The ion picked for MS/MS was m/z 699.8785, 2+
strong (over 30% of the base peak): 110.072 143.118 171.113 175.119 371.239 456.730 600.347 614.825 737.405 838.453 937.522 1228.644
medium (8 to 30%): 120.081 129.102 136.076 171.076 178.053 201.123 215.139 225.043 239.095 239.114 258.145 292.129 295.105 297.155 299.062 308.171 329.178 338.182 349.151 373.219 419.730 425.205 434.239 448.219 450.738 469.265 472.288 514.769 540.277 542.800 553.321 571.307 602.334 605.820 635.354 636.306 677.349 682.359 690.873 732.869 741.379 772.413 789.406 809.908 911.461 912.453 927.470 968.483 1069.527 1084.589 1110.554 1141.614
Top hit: GISGFVTHQTPVR
Confidence: confident, 99%
PTMs: none
Molecular formula: C62H99N19O18
Precursor error: +0.6 ppm
Intensity explained: 64%
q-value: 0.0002
Species: Phaffia rhodozyma
Peak assignments:
110.07: Imm-H
120.08: Imm-F
143.12: a2
171.11: b2
175.12: y1
201.12: int IS
239.11: int TH
258.15: b3
292.13: int SGF
297.16: b4-H2O
338.18: int VTH
371.24: y3
419.73: y7++
469.27: y8++
472.29: y4
542.80: y9++
571.31: y10++
600.35: y5
605.82: y11-H2O++
614.83: y11++
690.87: precursor-H2O++
737.41: y6
838.45: y7
927.47: b9
937.52: y8
1084.59: y9
1141.61: y10
1228.64: y11

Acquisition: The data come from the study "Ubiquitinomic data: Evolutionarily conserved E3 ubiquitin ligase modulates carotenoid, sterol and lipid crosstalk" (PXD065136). Material from Phaffia rhodozyma was analysed. The enzyme used for digestion was trypsin. Mass spectrometer Q Exactive HF-X, fragmentation HCD.